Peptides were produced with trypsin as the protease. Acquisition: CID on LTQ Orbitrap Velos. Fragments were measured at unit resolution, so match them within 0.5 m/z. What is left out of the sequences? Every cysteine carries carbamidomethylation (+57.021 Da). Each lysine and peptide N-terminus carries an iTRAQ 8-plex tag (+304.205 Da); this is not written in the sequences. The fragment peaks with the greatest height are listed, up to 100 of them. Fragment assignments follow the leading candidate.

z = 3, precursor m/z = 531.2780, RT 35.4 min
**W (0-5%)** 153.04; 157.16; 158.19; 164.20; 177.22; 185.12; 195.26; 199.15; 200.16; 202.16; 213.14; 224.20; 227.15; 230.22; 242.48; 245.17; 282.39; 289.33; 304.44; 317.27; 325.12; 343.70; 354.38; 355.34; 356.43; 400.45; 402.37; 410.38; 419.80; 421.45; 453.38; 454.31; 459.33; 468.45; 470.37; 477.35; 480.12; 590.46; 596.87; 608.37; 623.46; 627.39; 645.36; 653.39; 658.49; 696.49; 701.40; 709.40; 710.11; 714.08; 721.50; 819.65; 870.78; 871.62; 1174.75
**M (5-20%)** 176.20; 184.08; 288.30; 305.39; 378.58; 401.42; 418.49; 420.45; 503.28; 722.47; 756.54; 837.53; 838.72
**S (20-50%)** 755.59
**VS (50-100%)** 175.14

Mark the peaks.
m/z 158.19: y1-NH3+
m/z 175.14: y1+
m/z 288.30: y2+
m/z 378.58: y6++
m/z 401.42: y3+
m/z 402.37: y3+ M+1
m/z 420.45: b1+
m/z 421.45: b1+ M+1
m/z 503.28: b2-H2O+
m/z 608.37: b3+
m/z 658.49: y5+
m/z 722.47: b4+
m/z 755.59: y6+
m/z 756.54: y6+ M+1
m/z 837.53: b5+
m/z 838.72: b5+ M+1

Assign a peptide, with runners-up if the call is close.
#1 DTSNDPEQLLR	99%

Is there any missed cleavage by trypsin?
No, none.

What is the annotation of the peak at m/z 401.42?
Assignment for m/z 401.42: y3+, i.e. the last 3 residues (LLR), charge 1+.

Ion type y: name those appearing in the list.
y1, y2, y3, y5 and y6.